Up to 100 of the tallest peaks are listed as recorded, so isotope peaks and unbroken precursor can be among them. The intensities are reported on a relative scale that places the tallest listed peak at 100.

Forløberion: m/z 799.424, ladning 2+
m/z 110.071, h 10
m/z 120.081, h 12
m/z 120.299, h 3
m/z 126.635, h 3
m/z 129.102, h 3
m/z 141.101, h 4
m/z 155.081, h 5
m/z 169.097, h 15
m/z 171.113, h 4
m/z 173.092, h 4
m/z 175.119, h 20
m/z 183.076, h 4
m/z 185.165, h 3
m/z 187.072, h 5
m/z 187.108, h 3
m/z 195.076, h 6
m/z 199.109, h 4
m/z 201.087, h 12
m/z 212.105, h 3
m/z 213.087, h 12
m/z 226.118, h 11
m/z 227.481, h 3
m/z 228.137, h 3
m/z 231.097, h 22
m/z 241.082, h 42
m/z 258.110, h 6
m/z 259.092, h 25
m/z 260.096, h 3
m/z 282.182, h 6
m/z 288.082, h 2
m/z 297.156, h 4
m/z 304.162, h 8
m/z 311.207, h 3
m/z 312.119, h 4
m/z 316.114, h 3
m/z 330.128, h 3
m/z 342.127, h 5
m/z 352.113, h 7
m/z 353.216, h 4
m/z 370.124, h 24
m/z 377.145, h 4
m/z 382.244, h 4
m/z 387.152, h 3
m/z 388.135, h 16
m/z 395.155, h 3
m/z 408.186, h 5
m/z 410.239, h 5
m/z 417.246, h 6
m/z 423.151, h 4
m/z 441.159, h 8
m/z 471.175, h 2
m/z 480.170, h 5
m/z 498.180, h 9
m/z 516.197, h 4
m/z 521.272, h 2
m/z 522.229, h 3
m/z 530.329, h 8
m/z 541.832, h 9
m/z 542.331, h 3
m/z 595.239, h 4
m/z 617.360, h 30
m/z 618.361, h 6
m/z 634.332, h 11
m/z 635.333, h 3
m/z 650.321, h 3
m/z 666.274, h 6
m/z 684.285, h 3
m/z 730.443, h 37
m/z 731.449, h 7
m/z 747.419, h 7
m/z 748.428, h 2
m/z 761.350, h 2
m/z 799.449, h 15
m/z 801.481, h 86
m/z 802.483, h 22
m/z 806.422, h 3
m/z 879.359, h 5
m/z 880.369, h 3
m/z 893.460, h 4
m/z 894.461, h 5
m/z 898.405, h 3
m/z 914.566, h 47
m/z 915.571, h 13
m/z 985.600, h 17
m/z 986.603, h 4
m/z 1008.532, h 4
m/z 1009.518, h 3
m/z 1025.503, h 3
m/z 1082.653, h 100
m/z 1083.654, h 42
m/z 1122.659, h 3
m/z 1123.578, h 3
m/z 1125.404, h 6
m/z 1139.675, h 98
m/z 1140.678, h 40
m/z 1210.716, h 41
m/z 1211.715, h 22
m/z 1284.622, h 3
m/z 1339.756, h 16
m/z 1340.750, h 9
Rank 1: EEEAGPALALSLIER (confidence 99%)
PTMs: none; Elemental formula: C69H116N18O25; Cleavages seen: 13 of 14; From protein: 1-phosphatidylinositol 4,5-bisphosphate phosphodiesterase delta-1 (PLCD1, P10895); Location: 243-257; Organism: Bos taurus; Neutral mass: 1596.833 Da
Peak labels:
141.10,internal PA-CO
155.08,internal GP
169.10,internal PA
173.09,internal EA-CO
175.12,y1
183.08,internal EA-H2O
201.09,internal EA
226.12,internal AGP
231.10,a2
241.08,b2-H2O
258.11,internal EAG
259.09,b2
260.10,b2 iso1
282.18,internal PAL
297.16,internal AGPA
304.16,y2
312.12,internal EEA-H2O
330.13,internal EEA
353.22,internal PALA
370.12,b3-H2O
387.15,internal EEAG
388.14,b3
417.25,y3
441.16,b4-H2O
498.18,b5-H2O
516.20,b5
530.33,y4
541.83,y10^2+
542.33,y10^2+ iso1
595.24,b6-H2O
617.36,y5
618.36,y5 iso1
666.27,b7-H2O
684.29,b7
730.44,y6
731.45,y6 iso1
801.48,y7
802.48,y7 iso1
914.57,y8
915.57,y8 iso1
985.60,y9
986.60,y9 iso1
1082.65,y10
1083.65,y10 iso1
1122.66,y11-NH3
1139.68,y11
1140.68,y11 iso1
1210.72,y12
1211.72,y12 iso1
1339.76,y13
1340.75,y13 iso1

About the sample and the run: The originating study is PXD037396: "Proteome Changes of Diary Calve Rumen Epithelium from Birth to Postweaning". Species sampled: Bos taurus. Conditions of this sample: strain: Holstein; material: rumen epithelium. Protein digestion was performed with trypsin. Fragmentation: HCD; instrument: Q Exactive HF.